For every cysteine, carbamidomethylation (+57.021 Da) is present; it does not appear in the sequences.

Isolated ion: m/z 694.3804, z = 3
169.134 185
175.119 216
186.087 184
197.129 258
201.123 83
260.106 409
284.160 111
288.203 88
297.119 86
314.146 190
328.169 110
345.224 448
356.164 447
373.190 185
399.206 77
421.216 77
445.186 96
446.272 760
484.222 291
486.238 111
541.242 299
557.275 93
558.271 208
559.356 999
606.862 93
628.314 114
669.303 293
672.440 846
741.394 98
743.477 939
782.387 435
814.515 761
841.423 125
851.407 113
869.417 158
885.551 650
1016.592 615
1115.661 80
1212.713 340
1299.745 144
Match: [Gln->pyro-Glu]-QIMQGQISPVMAAAILTGLR
Confidence: high
PTMs: cyclisation to pyroglutamate on the N-terminus
Mass error: +1.0 ppm
Share of listed intensity explained: 92%
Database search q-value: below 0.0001
Protein: Anthranilate phosphoribosyltransferase (trpD, Q0K6I1)
Measured neutral mass: 2080.119 Da
Identified fragments:
169.134 185 ?
175.119 216 y1
186.087 184 int QG
197.129 258 a2
201.123 83 int IS
260.106 409 int MQ
284.160 111 int SPV
288.203 88 y2
297.119 86 ?
314.146 190 int QGQ
328.169 110 a3
345.224 448 y3
356.164 447 b3
373.190 185 int IMQ
399.206 77 int PVMA
421.216 77 ?
445.186 96 int MQGQ
446.272 760 y4
484.222 291 b4
486.238 111 ?
541.242 299 b5
557.275 93 ?
558.271 208 ?
559.356 999 y5
606.862 93 y12++
628.314 114 ?
669.303 293 b6
672.440 846 y6
741.394 98 ?
743.477 939 y7
782.387 435 b7
814.515 761 y8
841.423 125 a8
851.407 113 b8-H2O
869.417 158 b8
885.551 650 y9
1016.592 615 y10
1115.661 80 y11
1212.713 340 y12
1299.745 144 y13

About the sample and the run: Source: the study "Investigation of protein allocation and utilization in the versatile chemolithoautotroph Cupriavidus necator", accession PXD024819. This one is from Cupriavidus necator H16. The sample: strain: H16 (DSM 428); genome: GCA_000009285.2; material: whole cells; setting: chemostat steady state; medium: minimal medium, ammonium limitation (fructose carbon source); dilution rate: 0.20 per hour. Proteins were cut into peptides with trypsin. The fragmentation method was HCD, and the measurements were made on Q Exactive HF.